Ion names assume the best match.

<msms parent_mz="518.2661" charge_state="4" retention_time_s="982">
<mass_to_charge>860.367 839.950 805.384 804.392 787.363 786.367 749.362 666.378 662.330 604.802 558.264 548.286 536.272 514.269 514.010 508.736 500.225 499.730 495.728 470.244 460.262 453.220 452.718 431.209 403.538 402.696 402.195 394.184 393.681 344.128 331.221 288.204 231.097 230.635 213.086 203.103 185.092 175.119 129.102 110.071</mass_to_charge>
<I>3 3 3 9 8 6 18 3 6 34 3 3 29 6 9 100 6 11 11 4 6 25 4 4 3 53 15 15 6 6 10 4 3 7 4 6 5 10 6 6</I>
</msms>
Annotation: 110.071 (Imm-H); 175.119 (y1); 288.204 (y2); 403.538 (b10^3); 470.244 (b12^3); 514.010 (precursor-NH3^4); 536.272 (b9^2); 548.286 (y4); 604.802 (b10^2); 662.330 (y5); 749.362 (y6)
Top candidate: RVSQMTRPDHISNMEIR
ID confidence: 0.90
Not ruled out: none
Chemical formula: C84H144N30O27S2
Calculated monoisotopic mass: 2069.0259 Da
Bond coverage: 7 of 16
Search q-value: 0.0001
Protein's organism: Akkermansia muciniphila

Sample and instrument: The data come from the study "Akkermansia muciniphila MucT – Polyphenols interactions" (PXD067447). Organism of origin: Akkermansia muciniphila ATCC BAA-835. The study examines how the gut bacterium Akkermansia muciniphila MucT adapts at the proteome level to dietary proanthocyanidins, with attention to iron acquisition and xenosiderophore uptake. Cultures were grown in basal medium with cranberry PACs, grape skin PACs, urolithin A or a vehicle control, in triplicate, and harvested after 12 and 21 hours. Recorded for this sample: strain: MucT (ATCC BAA-835); material: cells; medium: basal medium; treatment: vehicle control; time: 12 h. Digestion of the proteins employed trypsin. The instrument in this experiment was Orbitrap Exploris 480; ions were fragmented by HCD.